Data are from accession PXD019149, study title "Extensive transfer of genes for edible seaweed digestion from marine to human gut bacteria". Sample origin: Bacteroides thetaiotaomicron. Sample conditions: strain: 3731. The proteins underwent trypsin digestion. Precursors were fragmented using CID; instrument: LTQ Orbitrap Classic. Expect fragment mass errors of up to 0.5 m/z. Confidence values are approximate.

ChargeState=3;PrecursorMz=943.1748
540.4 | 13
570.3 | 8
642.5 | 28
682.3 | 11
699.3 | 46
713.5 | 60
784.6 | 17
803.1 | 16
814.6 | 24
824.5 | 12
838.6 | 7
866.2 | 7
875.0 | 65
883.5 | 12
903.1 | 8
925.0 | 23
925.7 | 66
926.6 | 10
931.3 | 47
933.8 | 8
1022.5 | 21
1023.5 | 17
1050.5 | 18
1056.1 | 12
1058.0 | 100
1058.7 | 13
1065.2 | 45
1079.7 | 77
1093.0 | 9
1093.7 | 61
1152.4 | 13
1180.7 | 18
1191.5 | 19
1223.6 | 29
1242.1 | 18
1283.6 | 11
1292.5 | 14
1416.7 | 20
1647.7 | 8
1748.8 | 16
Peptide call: QQELAEPQVEAPVEVTPVVAAPVTTPK, probability 90%
Mods: none | Formula: C126H207N31O42 | Calculated mass: 2826.5015 Da | Mass error: +0.4 ppm | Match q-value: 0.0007 | Precursor neutral mass: 2826.503 Da | Order taken from the database: Q1-A5, P7-V9, P12-V15, P17-V18, P22-V23, P26-K27
Fragment assignments: 540.4 [y11^2]; 570.3 [b5]; 642.5 [y6]; 682.3 [b6-NH3]; 699.3 [b6]; 713.5 [y7]; 784.6 [y8]; 803.1 [y16^2]; 824.5 [b15^2]; 838.6 [y17^2]; 866.2 [b16-H2O^2]; 875.0 [b16^2]; 883.5 [y9]; 903.1 [y18^2]; 1022.5 [b19^2]; 1056.1 [y21-H2O^2]; 1058.0 [b20^2]; 1065.2 [y21^2]; 1079.7 [y11]; 1093.7 [b21^2]; 1152.4 [b10]; 1180.7 [y12]; 1191.5 [b23^2]; 1223.6 [b11]; 1242.1 [b24^2]; 1292.5 [b25^2]; 1647.7 [b15]; 1748.8 [b16]